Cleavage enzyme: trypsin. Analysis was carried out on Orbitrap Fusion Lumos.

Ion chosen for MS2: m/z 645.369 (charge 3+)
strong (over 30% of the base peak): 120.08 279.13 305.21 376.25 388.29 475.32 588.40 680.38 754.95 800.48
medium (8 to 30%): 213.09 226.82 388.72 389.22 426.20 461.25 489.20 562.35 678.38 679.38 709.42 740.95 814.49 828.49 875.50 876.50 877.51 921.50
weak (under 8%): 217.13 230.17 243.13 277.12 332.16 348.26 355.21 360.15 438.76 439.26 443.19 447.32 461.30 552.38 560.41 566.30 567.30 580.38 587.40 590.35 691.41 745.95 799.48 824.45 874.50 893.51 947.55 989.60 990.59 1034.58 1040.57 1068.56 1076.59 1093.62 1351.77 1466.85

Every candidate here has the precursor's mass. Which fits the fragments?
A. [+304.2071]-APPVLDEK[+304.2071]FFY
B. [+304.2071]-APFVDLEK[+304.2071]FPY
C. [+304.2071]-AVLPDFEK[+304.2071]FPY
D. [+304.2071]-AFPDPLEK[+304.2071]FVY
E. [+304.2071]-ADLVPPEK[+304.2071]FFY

Answer: C
How many b and y ions match? 1 for A, 7 for B, 10 for C, 1 for D and 2 for E.

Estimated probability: 0.99
Peak assignments:
279.13	y2+
426.20	y3+
376.25	b1+
475.32	b2+
588.40	b3+
800.48	b5+
947.55	b6+
1076.59	b7+
754.95	b8++
828.49	b9++
745.95	b8-H2O++
348.26	a1+
447.32	a2+
560.41	a3+
213.09	int(PD)
277.12	int(FE)
360.15	int(PDF)
489.20	int(PDFE)
552.38	int(K[+304.2071]F-CO)
562.35	int(EK[+304.2071])
580.38	int(K[+304.2071]F)
691.41	int(FEK[+304.2071]-H2O)
709.42	int(FEK[+304.2071])
824.45	int(DFEK[+304.2071])
921.50	int(PDFEK[+304.2071])
1068.56	int(PDFEK[+304.2071]F)
120.08	imm F
305.21	whole tag